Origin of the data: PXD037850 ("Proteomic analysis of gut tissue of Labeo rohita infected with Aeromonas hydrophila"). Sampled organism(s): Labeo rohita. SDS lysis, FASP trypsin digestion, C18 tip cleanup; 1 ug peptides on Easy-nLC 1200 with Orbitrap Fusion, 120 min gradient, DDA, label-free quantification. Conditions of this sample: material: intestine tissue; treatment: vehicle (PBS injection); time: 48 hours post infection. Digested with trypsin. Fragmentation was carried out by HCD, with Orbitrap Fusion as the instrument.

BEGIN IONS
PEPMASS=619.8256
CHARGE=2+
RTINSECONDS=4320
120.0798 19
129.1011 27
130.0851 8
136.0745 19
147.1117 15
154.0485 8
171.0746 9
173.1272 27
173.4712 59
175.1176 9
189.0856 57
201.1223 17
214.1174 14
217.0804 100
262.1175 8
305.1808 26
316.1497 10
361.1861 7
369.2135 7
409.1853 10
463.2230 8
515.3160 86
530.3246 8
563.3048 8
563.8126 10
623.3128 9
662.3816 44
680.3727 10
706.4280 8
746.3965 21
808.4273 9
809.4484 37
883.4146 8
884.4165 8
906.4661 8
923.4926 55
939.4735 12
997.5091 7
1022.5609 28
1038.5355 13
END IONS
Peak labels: 217.0804 is b2, 515.3160 is y5, 189.0856 is a2, 923.4926 is y8, 662.3816 is y6, 809.4484 is y7, 1022.5609 is y9, 129.1011 is y1-H2O, 305.1808 is y3, 120.0798 is F immonium, 147.1117 is y1, 214.1174 is int(VN), 316.1497 is b3, 409.1853 is int(NFF), 906.4661 is y8-NH3, 130.0851 is y1-NH3, 262.1175 is int(NF), 361.1861 is int(VNF), 369.2135 is int(PIGT)
Call: SEVNFFPIGTK
Estimated probability: 0.99
Elemental formula: C58H87N13O17; Theoretical neutral mass: 1237.6343 Da; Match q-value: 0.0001; Species: Labeo rohita; Neutral mass: 1237.637 Da; Residues the ladder does not order: S1-E2, P7-I8, G9-T10